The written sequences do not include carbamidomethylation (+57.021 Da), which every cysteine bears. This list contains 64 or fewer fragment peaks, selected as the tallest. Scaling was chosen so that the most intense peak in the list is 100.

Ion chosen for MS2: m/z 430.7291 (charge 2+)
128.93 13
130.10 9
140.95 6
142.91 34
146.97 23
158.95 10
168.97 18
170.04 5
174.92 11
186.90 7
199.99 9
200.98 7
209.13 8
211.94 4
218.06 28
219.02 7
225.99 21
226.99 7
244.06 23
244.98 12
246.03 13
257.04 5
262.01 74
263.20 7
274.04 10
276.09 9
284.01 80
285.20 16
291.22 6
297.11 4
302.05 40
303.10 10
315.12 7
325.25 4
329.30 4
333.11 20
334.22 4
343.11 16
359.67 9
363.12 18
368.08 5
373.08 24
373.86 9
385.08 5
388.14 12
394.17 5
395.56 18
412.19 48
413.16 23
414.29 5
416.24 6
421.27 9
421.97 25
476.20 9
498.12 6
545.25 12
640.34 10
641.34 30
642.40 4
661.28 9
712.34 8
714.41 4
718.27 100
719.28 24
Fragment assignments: 718.27: y7, 142.91: b2, 719.28: y7 M+1, 146.97: y1, 363.12: y3, 128.93: y1-H2O, 359.67: y7 2+, 199.99: b3, 276.09: y2, 661.28: y6, 476.20: y4, 498.12: b6, 257.04: b4, 368.08: b5-NH3, 385.08: b5, 714.41: b8
Proposed sequence: AAGGQLSEK (99%)
Elemental formula: C35H61N11O14
Intensity explained: 27%
Backbone bonds with an ion: 7 of 8
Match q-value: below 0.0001
Organism: Escherichia coli

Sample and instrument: The sample comes from Escherichia coli. Conditions of this sample: material: cells. Proteins were proteolysed with trypsin. Fragment spectra were generated by CID and measured on LTQ Orbitrap Elite. The fragment scans are low resolution (about ±0.5 m/z).